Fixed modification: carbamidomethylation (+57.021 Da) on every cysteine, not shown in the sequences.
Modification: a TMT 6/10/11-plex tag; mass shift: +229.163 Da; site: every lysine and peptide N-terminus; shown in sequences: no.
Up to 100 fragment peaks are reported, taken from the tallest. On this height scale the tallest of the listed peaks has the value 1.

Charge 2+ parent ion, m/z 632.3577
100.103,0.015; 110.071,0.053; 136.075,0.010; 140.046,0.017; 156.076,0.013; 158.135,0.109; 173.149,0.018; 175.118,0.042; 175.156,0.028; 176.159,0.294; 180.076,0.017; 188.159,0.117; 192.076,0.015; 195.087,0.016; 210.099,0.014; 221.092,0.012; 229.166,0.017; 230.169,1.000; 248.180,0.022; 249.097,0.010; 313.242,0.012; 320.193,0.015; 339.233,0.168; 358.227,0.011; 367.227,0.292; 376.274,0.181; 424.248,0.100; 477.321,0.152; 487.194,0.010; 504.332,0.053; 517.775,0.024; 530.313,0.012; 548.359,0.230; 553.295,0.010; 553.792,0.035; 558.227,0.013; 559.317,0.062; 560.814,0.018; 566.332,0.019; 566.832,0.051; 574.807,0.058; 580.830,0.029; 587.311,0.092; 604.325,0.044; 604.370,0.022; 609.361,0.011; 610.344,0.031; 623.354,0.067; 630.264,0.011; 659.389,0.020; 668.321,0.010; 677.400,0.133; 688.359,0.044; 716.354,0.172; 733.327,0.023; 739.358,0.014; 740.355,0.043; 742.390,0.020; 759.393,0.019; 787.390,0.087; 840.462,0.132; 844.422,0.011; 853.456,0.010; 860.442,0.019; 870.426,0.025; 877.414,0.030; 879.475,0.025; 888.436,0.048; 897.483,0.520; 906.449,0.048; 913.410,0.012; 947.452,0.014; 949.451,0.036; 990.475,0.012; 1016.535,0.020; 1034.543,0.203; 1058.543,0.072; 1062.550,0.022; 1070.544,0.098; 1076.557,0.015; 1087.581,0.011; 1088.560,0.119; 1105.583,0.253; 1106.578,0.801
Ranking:
* HGYEATK (99%)
Mods: only the fixed ones
Mass error: -1.3 ppm
Share of listed intensity explained: 54%
Measured neutral mass: 1262.701 Da
Marked peaks: 376.274 [y1] | 477.321 [y2] | 548.359 [y3] | 677.400 [y4] | 840.462 [y5] | 897.483 [y6] | 367.227 [b1] | 424.248 [b2] | 587.311 [b3] | 716.354 [b4] | 787.390 [b5] | 888.436 [b6] | 659.389 [y4-H2O] | 879.475 [y6-H2O] | 870.426 [b6-H2O] | 339.233 [a1] | 559.317 [a3] | 688.359 [a4] | 759.393 [a5] | 860.442 [a6] | 623.354 [precursor-H2O(2+)] | 110.071 [H immonium] | 136.075 [Y immonium] | 230.169 [intact tag]

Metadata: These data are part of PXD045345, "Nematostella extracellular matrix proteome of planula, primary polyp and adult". Taxon: Nematostella vectensis. Experimental condition: material: decellularized mesoglea (extracellular matrix). The digesting enzyme was trypsin. Data were collected on Q Exactive.